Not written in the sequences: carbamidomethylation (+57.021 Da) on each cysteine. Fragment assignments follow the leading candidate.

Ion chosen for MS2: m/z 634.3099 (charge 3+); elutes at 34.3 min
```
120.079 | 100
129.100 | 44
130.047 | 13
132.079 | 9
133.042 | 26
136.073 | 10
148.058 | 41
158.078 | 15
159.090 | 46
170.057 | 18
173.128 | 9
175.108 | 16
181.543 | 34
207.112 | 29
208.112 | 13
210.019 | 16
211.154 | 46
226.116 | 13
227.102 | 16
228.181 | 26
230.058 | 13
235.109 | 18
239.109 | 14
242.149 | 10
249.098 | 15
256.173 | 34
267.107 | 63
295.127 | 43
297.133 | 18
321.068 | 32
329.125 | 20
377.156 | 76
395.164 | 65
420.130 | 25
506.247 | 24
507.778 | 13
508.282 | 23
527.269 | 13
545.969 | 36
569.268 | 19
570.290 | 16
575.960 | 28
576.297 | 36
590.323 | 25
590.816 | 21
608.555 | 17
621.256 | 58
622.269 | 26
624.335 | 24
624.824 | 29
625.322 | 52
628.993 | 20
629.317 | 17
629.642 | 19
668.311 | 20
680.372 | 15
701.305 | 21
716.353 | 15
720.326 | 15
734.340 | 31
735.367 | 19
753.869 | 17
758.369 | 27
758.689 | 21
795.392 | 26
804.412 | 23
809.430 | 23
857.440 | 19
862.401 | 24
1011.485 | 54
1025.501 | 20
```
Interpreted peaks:
  148.058 y1
  295.127 y2
  753.869 y12^2+
  267.107 b2
  395.164 b3
  621.256 b5
  734.340 b6
  862.401 b7
  680.372 b11^2+
  130.047 y1-H2O
  249.098 b2-H2O
  377.156 b3-H2O
  795.392 b13-NH3^2+
  239.109 a2
  120.079 immonium F
  133.042 immonium C(cam)
Proposed peptides: {"HEQPELQKKQLCSFE": "99%"}
Mods: only the fixed ones
Theoretical neutral mass: 1899.9149 Da
Precursor error: -3.7 ppm
Intensity explained: 33%
Residues the ladder does not order: H1-E2, P4-E5, K8-L11, C12-S13

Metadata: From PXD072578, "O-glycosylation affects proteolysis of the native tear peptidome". Species of origin: Homo sapiens. Sample conditions: material: tear fluid; extract: endogenous peptides (10 kDa filtrate). Note that the peptides were measured with no protease digestion. Instrument used: Orbitrap Eclipse. Fragmentation used: HCD.